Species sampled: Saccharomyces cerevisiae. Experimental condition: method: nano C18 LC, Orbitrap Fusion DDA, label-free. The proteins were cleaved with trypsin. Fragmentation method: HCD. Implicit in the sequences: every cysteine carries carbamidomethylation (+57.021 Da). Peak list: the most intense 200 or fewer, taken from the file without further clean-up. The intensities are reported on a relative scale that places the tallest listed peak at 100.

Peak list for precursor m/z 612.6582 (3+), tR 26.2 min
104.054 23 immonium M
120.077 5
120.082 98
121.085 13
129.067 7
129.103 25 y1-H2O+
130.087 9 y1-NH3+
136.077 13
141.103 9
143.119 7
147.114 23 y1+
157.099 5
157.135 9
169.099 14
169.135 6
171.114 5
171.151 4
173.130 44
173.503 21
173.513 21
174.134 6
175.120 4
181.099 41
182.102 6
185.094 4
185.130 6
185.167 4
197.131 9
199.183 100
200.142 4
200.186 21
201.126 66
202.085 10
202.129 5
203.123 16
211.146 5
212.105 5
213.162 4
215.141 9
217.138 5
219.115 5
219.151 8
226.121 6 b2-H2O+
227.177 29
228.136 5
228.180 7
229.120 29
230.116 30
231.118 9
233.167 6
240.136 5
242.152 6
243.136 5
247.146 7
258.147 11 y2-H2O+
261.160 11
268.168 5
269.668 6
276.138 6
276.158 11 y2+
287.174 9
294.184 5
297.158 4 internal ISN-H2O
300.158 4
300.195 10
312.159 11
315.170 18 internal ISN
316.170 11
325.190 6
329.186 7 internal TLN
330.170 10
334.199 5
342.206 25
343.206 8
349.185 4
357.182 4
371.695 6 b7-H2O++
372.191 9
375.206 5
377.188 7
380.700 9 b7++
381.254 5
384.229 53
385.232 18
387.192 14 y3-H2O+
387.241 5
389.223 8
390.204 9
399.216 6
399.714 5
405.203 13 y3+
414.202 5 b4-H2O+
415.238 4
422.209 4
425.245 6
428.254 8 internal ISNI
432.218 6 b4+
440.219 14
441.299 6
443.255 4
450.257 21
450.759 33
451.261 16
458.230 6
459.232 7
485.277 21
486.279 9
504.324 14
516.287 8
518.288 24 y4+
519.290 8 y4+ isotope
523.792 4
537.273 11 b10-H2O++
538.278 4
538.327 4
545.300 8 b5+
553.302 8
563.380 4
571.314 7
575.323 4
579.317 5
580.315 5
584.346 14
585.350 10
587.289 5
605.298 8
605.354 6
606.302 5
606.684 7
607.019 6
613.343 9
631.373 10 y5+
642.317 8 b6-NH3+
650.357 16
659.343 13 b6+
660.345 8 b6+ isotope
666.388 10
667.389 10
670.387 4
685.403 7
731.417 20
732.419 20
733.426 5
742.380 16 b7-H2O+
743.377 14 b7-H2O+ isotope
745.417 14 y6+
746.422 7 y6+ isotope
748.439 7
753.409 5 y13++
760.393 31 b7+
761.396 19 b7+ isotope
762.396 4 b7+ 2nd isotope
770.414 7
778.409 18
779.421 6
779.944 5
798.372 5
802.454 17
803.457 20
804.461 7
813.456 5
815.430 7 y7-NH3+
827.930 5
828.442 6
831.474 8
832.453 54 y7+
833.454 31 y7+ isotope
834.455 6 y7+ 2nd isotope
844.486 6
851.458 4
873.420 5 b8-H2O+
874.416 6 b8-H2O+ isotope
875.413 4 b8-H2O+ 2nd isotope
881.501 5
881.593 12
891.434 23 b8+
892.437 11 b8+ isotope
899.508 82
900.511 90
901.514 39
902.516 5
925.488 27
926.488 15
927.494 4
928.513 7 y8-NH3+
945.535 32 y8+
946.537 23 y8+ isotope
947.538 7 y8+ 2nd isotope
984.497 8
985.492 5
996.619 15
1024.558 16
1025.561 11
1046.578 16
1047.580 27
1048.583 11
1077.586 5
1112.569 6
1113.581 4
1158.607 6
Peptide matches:
1. KDSTLNTMISNIIEEK (99%)
Cleavages seen: 13 of 15
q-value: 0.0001
Protein: Riboflavin synthase (RIB5, P38145)
Position in protein: 216-231
Species: Saccharomyces cerevisiae
Measured neutral mass: 1834.953 Da
Order not fixed by the main ion series: K1-S3